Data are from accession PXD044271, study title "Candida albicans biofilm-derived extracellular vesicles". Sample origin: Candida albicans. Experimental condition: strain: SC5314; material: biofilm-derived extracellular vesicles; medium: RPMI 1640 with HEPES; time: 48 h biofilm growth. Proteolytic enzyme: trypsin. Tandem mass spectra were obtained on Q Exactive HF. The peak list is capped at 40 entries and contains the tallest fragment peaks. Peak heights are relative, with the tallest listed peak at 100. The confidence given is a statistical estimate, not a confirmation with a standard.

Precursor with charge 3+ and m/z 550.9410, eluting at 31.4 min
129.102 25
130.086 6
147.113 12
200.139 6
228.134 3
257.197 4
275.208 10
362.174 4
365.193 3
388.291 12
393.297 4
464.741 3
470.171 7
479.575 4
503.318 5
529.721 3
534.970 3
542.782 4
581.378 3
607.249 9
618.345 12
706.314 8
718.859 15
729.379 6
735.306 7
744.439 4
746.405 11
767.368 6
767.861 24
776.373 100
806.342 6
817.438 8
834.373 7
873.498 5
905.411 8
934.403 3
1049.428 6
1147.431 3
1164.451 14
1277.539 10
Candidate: VN[Deamidated]GRYDQAQDDIKK (prob. 0.99)
PTMs: deamidation on N2; Formula: C69H111N21O26; Theoretical neutral mass: 1649.8009 Da; Explained intensity: 73%; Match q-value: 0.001; Neutral mass: 1649.801 Da; Order taken from the database: G3-D6
Identified fragments:
y(1)-H2O 129.10
y(1)-NH3 130.09
y(1) 147.11
y(2)-H2O 257.20
y(2) 275.21
y(6)-NH3^2+ 365.19
y(3) 388.29
y(8)-NH3^2+ 464.74
y(12)^3+ 479.58
y(4) 503.32
y(5) 618.35
b(6) 706.31
y(12)^2+ 718.86
y(6)-NH3 729.38
y(6) 746.41
y(13)-H2O^2+ 767.37
y(13)-NH3^2+ 767.86
y(13)^2+ 776.37
y(7) 817.44
b(7) 834.37
b(8) 905.41